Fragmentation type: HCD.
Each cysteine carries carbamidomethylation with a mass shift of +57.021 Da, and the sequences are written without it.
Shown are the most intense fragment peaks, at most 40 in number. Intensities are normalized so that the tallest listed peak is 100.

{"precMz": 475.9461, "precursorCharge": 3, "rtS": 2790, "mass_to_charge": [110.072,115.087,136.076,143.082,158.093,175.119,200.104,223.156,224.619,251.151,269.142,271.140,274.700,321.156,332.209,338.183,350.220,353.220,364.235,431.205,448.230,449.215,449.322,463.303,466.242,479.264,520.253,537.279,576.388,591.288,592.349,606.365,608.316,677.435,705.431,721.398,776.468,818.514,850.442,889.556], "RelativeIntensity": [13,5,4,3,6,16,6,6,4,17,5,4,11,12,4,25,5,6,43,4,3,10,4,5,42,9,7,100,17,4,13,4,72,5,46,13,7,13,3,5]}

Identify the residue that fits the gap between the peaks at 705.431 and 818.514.
The step is 113.083; leucine or isoleucine (L/I) has residue mass 113.084 and matches it.

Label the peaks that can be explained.
imm. H = 110.072 | internal-AA-CO = 115.087 | imm. Y = 136.076 | internal-AA = 143.082 | y1-NH3 = 158.093 | y1 = 175.119 | internal-AQ = 200.104 | internal-LH-CO = 223.156 | internal-LH = 251.151 | y4++ = 269.142 | internal-AAQ = 271.140 | y2-NH3 = 321.156 | y2 = 338.183 | internal-HLV = 350.220 | b6++ = 353.220 | b3 = 364.235 | y3-H2O = 448.230 | y3-NH3 = 449.215 | internal-LHLV = 463.303 | y3 = 466.242 | internal-HLVE = 479.264 | y4-NH3 = 520.253 | y4 = 537.279 | b5 = 576.388 | y5-NH3 = 591.288 | y5 = 608.316 | a6 = 677.435 | b6 = 705.431 | y6 = 721.398 | b7 = 818.514 | y7 = 850.442 | b8 = 889.556

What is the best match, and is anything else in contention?
ILHLVELAAQYR
Match confidence: confident, 98%

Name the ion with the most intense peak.
m/z 537.279 = y4; the last 4 residues (AQYR), charge 1+.

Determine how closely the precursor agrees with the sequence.
The theoretical value, m/z 475.9453, yields a relative error of +1.7 ppm.

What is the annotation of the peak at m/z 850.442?
The peak at m/z 850.442 comes from y7, that is, the last 7 residues (ELAAQYR), charge 1+.

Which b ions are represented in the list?
b3, b5, b6, b7 and b8.